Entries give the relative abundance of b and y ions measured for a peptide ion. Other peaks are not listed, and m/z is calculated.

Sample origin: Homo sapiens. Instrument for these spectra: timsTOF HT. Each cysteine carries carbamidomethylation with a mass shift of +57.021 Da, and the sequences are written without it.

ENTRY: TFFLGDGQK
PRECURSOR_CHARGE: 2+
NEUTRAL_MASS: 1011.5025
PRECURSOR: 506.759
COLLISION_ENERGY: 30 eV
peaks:
332.193  47 [y3], 396.192  85 [b3], 447.220  65 [y4], 504.241  77 [y5], 617.325  30 [y6],
764.394  100 [y7]

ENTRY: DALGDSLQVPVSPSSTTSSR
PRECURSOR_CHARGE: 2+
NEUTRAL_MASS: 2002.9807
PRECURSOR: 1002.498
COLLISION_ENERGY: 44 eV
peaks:
357.177  22 [b4], 472.204  30 [b5], 559.236  45 [b6], 672.320  33 [b7], 800.378  58 [b8],
822.395  26 [y8], 899.447  47 [b9], 909.427  55 [y9], 1105.548  100 [y11], 1204.617  60 [y12],
1332.675  62 [y13]

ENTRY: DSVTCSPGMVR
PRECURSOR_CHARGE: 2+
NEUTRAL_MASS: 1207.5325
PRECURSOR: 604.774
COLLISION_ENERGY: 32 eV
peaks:
274.187  72 [y2], 302.135  57 [b3], 403.182  39 [b4], 462.249  43 [y4], 559.302  73 [y5],
646.334  49 [y6], 806.365  100 [y7], 907.412  40 [y8], 1006.481  47 [y9]

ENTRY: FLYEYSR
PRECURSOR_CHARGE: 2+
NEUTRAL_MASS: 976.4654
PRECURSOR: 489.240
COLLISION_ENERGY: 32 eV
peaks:
261.160  48 [b2], 262.151  39 [y2], 425.214  100 [y3], 553.266  18 [b4], 554.257  80 [y4],
717.320  91 [y5], 830.404  18 [y6]

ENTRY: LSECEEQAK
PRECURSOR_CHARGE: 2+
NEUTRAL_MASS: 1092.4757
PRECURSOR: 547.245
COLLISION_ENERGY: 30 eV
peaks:
218.150  57 [y2], 475.251  47 [y4], 604.294  71 [y5], 764.324  32 [y6], 876.340  100 [b7],
893.367  57 [y7], 980.399  88 [y8]

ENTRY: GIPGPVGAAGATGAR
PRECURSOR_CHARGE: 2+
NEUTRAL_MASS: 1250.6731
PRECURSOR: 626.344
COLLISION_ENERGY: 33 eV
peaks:
532.284  36 [y6], 603.321  42 [y7], 731.379  59 [y9], 777.425  50 [b10], 830.448  100 [y10],
927.501  74 [y11], 984.522  58 [y12], 1081.575  55 [y13]

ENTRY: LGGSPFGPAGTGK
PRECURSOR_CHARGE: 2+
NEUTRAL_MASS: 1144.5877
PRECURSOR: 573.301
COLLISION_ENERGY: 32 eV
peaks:
228.134  35 [b3], 315.166  24 [b4], 362.203  66 [y4], 433.241  17 [y5], 530.293  23 [y6],
559.287  18 [b6], 587.315  100 [y7], 616.309  11 [b7], 734.383  13 [y8], 831.436  81 [y9],
841.420  15 [b10], 918.468  23 [y10], 975.489  42 [y11], 1032.511  44 [y12]

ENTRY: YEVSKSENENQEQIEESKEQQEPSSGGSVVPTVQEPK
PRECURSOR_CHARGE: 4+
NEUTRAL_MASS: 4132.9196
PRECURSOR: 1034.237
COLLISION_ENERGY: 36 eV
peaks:
373.208  35 [y3], 399.721  88 [y7++], 449.256  100 [y8++], 498.790  62 [y9++], 607.309  60 [b5],
734.886  84 [y15++], 798.436  48 [y7], 839.881  35 [b14++], 897.504  32 [y8], 1141.009  43 [b19++]

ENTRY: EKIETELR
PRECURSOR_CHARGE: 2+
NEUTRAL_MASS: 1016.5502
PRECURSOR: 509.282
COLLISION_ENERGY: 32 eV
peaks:
288.203  19 [y2], 371.229  18 [b3], 417.246  20 [y3], 500.271  29 [b4], 518.293  22 [y4],
647.336  100 [y5], 760.420  36 [y6], 888.515  24 [y7]

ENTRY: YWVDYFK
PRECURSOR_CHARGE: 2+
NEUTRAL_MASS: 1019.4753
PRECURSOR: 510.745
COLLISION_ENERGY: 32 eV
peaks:
294.181  35 [y2], 457.245  61 [y3], 572.271  81 [y4], 671.340  66 [y5], 857.419  100 [y6]

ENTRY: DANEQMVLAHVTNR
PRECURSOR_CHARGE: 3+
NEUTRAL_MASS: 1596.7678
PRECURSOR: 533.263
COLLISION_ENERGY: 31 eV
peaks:
390.210  91 [y3], 455.267  98 [y8++], 489.278  76 [y4], 520.787  100 [y9++], 558.215  47 [b5],
626.337  67 [y5], 655.314  87 [b12++], 697.374  51 [y6], 810.458  80 [y7], 901.408  78 [b8],
909.526  67 [y8], 1040.567  41 [y9]